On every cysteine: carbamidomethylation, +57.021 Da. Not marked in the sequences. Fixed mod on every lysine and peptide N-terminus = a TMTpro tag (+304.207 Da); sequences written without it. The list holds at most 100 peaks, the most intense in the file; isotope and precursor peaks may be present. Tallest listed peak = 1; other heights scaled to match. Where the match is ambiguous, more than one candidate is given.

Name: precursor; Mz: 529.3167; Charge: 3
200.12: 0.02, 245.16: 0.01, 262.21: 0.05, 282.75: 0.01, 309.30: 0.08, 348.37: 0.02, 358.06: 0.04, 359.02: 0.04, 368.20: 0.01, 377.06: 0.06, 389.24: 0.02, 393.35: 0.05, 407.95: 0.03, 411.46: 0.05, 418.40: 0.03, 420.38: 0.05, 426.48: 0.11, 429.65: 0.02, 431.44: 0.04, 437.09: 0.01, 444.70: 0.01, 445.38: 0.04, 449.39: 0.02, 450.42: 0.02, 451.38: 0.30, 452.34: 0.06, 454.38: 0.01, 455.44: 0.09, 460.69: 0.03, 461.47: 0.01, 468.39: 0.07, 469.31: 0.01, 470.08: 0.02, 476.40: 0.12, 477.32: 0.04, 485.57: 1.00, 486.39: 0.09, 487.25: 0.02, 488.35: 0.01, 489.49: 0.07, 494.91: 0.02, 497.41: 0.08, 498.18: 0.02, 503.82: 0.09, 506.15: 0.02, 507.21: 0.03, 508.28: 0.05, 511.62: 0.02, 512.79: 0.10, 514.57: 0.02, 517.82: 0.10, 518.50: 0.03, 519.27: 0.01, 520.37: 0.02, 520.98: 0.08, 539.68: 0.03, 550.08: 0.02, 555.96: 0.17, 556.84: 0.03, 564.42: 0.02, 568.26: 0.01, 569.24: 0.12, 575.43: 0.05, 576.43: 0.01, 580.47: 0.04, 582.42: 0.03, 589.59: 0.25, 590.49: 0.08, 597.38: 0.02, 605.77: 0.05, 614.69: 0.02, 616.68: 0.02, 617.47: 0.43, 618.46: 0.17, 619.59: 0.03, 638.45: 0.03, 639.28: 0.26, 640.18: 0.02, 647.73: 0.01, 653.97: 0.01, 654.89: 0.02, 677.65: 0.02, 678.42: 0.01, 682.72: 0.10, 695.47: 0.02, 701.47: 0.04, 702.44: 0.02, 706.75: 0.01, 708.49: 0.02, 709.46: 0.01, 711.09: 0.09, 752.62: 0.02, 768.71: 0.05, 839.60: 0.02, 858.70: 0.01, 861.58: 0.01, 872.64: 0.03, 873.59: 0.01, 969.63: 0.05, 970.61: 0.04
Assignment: LAQPPSLVVDSR
Confidence: confident
PTMs: only the fixed ones
Intensity explained: 42%
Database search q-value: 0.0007
Source protein: E3 ubiquitin-protein ligase RNF31 (RNF31, Q96EP0)
Residues: 378-389
Measured neutral mass: 1584.928 Da
Stretches of unproven order: P5-L7, V9-D10, S11-R12
Annotated peaks: 262.21 y2, 418.40 b1, 476.40 y4, 477.32 y4 M+1, 485.57 y9(2+), 489.49 b2, 555.96 b8(2+), 575.43 y5, 576.43 y5 M+1, 589.59 a3, 617.47 b3, 618.46 b3 M+1, 872.64 y8, 873.59 y8 M+1, 969.63 y9, 970.61 y9 M+1

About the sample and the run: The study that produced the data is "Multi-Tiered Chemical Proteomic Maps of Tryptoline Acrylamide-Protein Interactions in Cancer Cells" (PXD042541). Biological source: Homo sapiens. Conditions of this sample: strain: Ramos; material: cells. Peptides were produced with trypsin as the protease. Ions fragmented via CID. Expect fragment mass errors of up to 0.5 m/z.